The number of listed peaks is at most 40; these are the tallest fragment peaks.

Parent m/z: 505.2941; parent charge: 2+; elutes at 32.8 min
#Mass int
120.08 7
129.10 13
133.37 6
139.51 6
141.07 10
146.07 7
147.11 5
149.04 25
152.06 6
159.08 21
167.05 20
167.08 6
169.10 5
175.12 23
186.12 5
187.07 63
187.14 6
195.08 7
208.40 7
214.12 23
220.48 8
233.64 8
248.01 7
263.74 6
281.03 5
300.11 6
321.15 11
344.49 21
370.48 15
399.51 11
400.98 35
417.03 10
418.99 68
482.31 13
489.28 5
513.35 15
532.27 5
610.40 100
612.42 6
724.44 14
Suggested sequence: no reliable match
Measured neutral mass: 1008.574 Da

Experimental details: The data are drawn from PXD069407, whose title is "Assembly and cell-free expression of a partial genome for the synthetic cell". Recorded for this sample: material: cell-free expression reaction (PURE system); time: 16 h at 37 °C; extract: tryptic digest. The sample was digested using trypsin. The data come from Q Exactive.